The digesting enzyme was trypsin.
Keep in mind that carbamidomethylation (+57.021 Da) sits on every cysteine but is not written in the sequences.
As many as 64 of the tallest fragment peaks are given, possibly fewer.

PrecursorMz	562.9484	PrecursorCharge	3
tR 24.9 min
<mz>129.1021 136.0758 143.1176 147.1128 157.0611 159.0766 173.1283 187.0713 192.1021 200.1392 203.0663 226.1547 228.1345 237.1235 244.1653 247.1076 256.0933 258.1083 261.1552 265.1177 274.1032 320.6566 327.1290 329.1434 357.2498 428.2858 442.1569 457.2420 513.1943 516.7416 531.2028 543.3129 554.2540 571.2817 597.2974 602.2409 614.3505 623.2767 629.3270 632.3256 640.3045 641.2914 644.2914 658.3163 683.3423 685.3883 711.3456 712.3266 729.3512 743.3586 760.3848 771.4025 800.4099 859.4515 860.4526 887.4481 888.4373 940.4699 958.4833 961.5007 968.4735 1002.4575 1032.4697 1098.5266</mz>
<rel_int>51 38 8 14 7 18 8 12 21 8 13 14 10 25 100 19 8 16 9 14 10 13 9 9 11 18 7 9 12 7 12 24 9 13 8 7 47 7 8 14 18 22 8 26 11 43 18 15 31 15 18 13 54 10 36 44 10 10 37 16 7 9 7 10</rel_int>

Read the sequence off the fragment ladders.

The precursor appears at m/z 562.9484 with charge 3+; its neutral mass is 1685.823 Da.

Starting from water plus a proton (19.018), the y series reads from the C-terminus:
y1 147.1128: +128.0950 = K
y2 244.1653: +97.0525 = P
y3 357.2498: +113.0845 = L/I
y4 428.2858: +71.0360 = A
y5 543.3129: +115.0271 = D
y6 614.3505: +71.0376 = A
y7 685.3883: +71.0378 = A
y8 800.4099: +115.0216 = D
y9 887.4481: +87.0382 = S
y10 958.4833: +71.0352 = A
Subtracting the last y ion from MH+: 728.35 = residues left unassigned

Reading the b ions from the N-terminus, with a proton (1.007) as the start:
b2 200.1392: +199.1319 = possibly A + K
b ion 457.2420: +257.1028 = possibly A + W, or C(+57.02) + P, or E + Q
b ion 571.2817: +114.0397 = N
b ion 658.3163: +87.0346 = S
b ion 729.3512: +71.0349 = A
b ion 1002.4575: +273.1063 = possibly C(+57.02) + L/I, or S + W

The steps fix [199.1319][257.1028]NSAASDAADALPK, where a mass stands for residues that they leave open. L = Leu or Ile.

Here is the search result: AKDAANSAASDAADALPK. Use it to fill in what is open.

- AK: calculated 199.132, observed 199.1319
- DAA: calculated 257.101, observed 257.1028
Calculated mass 1685.822 Da; observed 1685.823 Da.

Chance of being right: 99%
Peak assignments:
| m/z | ion |
|---|---|
| 129.1021 | y(1)-H2O |
| 147.1128 | y(1) |
| 159.0766 | int. SA |
| 187.0713 | int. DA |
| 200.1392 | b(2) |
| 203.0663 | int. SD |
| 226.1547 | y(2)-H2O |
| 244.1653 | y(2) |
| 256.0933 | int. ASD-H2O |
| 258.1083 | int. DAA |
| 274.1032 | int. ASD |
| 320.6566 | b(7)-H2O 2+ |
| 329.1434 | int. AADA |
| 357.2498 | y(3) |
| 428.2858 | y(4) |
| 457.2420 | b(5) |
| 543.3129 | y(5) |
| 554.2540 | b(6)-NH3 |
| 571.2817 | b(6) |
| 614.3505 | y(6) |
| 640.3045 | b(7)-H2O |
| 641.2914 | b(7)-NH3 |
| 658.3163 | b(7) |
| 685.3883 | y(7) |
| 711.3456 | b(8)-H2O |
| 712.3266 | b(8)-NH3 |
| 729.3512 | b(8) |
| 800.4099 | y(8) |
| 887.4481 | y(9) |
| 940.4699 | y(10)-H2O |
| 958.4833 | y(10) |
| 1002.4575 | b(11) |